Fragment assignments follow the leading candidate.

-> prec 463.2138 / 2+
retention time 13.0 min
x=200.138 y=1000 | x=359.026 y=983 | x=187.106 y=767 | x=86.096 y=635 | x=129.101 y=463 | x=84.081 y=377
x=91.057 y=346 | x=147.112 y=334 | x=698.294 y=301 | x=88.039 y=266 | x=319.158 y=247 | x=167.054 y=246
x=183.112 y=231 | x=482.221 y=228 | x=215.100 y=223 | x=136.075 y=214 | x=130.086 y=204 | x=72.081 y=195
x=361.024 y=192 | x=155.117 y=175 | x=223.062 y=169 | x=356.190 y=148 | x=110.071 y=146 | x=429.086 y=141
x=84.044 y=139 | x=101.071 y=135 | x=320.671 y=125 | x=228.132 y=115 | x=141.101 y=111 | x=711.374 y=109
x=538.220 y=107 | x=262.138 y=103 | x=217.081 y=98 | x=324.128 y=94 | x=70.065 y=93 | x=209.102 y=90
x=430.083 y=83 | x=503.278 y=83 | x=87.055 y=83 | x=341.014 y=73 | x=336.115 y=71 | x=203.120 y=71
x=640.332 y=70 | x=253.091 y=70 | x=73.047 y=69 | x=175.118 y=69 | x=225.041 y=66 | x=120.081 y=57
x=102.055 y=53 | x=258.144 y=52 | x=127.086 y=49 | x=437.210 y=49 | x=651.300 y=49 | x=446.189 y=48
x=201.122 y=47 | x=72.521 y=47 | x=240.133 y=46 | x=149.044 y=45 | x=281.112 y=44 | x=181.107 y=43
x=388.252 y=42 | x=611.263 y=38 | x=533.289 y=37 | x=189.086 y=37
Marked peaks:
m/z 84.04: imm. E-H2O
m/z 84.08: imm. K-NH3
m/z 86.10: imm. L/I
m/z 87.06: a1
m/z 88.04: imm. D
m/z 102.06: imm. E
m/z 129.10: y1-H2O
m/z 130.09: y1-NH3
m/z 136.08: imm. Y
m/z 147.11: y1
m/z 200.14: a2
m/z 228.13: b2
m/z 262.14: y2
m/z 319.16: y3
m/z 336.12: int(YGD)
m/z 482.22: y4
m/z 611.26: y5
m/z 698.29: y6
Proposed sequence: NISEYGDK (near certain)
Formula: C39H60N10O16
Theoretical neutral mass: 924.4189 Da
Share of listed intensity explained: 44%
Precursor neutral mass: 924.413 Da

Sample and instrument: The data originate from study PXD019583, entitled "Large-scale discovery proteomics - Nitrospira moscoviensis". Source species: Nitrospira moscoviensis. Conditions of this sample: run type: fraction series; strain: M-1; genome: NZ_CP011801.1; material: cells; medium: NOB mineral salts medium with nitrite; setting: membrane bioreactor, steady state; extract: soluble protein fraction, high pH reversed-phase fractionated; fraction: high pH fraction 1. Enzyme: trypsin. The spectra were recorded on Q Exactive.